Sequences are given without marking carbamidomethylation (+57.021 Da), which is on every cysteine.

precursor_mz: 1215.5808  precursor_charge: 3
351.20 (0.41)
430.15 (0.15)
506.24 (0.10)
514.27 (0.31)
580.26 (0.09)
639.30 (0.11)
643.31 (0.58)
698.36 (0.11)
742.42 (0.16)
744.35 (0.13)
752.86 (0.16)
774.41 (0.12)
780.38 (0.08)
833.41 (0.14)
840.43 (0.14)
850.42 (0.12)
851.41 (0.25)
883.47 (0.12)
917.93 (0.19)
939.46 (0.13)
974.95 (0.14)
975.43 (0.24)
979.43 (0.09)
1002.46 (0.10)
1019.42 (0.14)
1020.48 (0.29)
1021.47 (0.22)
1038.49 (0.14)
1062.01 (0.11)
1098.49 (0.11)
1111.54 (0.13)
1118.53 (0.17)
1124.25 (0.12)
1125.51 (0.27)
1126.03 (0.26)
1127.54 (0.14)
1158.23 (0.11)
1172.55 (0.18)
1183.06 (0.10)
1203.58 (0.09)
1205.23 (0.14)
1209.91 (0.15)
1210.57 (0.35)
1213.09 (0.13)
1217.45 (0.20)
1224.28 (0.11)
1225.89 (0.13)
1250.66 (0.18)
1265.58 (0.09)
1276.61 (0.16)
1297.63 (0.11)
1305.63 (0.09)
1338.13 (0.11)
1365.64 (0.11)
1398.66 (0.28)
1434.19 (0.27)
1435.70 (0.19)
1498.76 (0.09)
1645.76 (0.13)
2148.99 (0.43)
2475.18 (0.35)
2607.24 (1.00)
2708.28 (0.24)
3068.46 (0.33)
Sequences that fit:
1. SAYAWSLASTPFITSINDNTFNANSNTLEYGFK | 90%
Monoisotopic mass: 3643.7107 Da | Mass error: +2.7 ppm | Matched intensity: 39% | Backbone bonds with an ion: 12 of 32 | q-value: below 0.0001 | From protein: Protein involved in gliding motility SprA (SAMN05444388_101261, A0A1M5G5I4) | Residues: 872-904 | Observed mass: 3643.721 Da | Stretches of unproven order: S1-A8, P11-I13, S15-I16, D18-T20, F21-A23, N24-L28, G31-K33
Peaks accounted for:
351.20 y3+
514.27 y4+
643.31 y5+
1172.55 y10+
752.86 y13++
917.93 y16++
974.95 y17++
2148.99 y19+
1125.51 y20++
2607.24 y23+
2708.28 y24+
850.42 b8+
1038.49 b10+
744.35 y13-NH3++
1020.48 b10-H2O+
1209.91 precursor-NH3+++

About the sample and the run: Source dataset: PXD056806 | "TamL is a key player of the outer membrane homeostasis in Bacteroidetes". The biological source of the sample is Flavobacterium johnsoniae. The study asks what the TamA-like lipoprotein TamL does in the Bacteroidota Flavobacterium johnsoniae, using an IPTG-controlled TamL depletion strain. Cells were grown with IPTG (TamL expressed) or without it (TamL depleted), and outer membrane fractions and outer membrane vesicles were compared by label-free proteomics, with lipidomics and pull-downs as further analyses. Sample details: medium: CYE medium. enzyme=trypsin. Recorded on timsTOF Pro.